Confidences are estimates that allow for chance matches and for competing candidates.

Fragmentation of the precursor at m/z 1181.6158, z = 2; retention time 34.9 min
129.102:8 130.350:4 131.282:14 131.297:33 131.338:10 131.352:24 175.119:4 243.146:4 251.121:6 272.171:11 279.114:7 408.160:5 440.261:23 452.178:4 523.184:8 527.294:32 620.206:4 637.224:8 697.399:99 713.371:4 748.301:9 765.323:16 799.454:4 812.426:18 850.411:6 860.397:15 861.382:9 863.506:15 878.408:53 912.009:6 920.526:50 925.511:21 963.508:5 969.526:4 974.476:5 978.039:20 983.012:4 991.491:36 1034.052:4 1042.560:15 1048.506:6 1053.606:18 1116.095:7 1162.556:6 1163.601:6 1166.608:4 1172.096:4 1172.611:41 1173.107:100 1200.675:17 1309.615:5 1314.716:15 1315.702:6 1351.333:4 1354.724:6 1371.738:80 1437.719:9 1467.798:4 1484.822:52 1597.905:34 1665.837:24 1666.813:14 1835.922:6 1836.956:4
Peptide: MFEDNKLLGNFKLDGISPAPR
Estimated confidence: 99%
PTMs: none
Chemical formula: C106H168N28O31S
Calculated monoisotopic mass: 2361.2151 Da
Precursor error: +0.8 ppm
Share of listed intensity explained: 85%
Bond coverage: 18 of 20
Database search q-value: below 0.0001
Neutral mass: 2361.217 Da
Explained peaks:
y1: 175.119
internal NK: 243.146
a2: 251.121
y2: 272.171
b2: 279.114
b3: 408.160
y4: 440.261
b4: 523.184
y5: 527.294
b5-NH3: 620.206
b5: 637.224
y7: 697.399
b6-NH3: 748.301
b6: 765.323
y15^2: 799.454
y8: 812.426
a7: 850.411
b7-H2O: 860.397
b7-NH3: 861.382
y16^2: 863.506
b7: 878.408
y17-NH3^2: 912.009
y17^2: 920.526
y9: 925.511
y18-NH3^2: 969.526
y18^2: 978.039
b8: 991.491
y19-NH3^2: 1034.052
y19^2: 1042.560
b9: 1048.506
y10: 1053.606
y20^2: 1116.095
b10: 1162.556
prec-H2O^2: 1172.611
prec-NH3^2: 1173.107
y11: 1200.675
b11: 1309.615
y12: 1314.716
y13: 1371.738
b12: 1437.719
y14-NH3: 1467.798
y14: 1484.822
y15: 1597.905
b14: 1665.837
b16: 1835.922

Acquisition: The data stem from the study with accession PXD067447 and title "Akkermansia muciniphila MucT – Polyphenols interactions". Sample from Akkermansia muciniphila ATCC BAA-835. Conditions of this sample: strain: MucT (ATCC BAA-835); material: cells; medium: basal medium; treatment: vehicle control; time: 12 h. Enzyme used for proteolysis: trypsin. Instrument: Orbitrap Exploris 480; fragmentation: HCD.